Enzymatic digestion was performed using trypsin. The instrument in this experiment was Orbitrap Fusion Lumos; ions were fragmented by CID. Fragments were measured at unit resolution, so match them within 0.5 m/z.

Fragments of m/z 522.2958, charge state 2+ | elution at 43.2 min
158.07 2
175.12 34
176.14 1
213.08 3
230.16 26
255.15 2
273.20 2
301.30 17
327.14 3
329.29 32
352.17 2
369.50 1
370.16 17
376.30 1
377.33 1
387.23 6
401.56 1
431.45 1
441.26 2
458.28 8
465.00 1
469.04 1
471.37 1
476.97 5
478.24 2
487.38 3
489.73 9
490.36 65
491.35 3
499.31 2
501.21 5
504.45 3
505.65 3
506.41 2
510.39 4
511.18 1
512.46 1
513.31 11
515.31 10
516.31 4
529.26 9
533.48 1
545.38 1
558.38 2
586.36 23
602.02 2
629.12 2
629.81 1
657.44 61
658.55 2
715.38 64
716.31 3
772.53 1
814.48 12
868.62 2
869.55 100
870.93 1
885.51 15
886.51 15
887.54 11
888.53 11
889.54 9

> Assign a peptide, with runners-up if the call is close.
(tmt)-VWAAPDR
P(correct): 99%

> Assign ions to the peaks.
y_1 = 175.12, y_3 = 387.23, y_4 = 458.28, y_5 = 529.26, y_6 = 715.38, b_1 = 329.29, b_2 = 515.31, b_3 = 586.36, b_4 = 657.44, b_6 = 869.55, y_2-NH3 = 273.20, y_3-NH3 = 370.16, a_1 = 301.30, a_2 = 487.38, p-H2O²⁺ = 513.31, b_2+i = 516.31, b_4+i = 658.55, y_6+i = 716.31

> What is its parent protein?
Ubiquitin carboxyl-terminal hydrolase 19 (USP19, O94966), residues 929 to 935.

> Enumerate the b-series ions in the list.
b1, b2, b3, b4 and b6.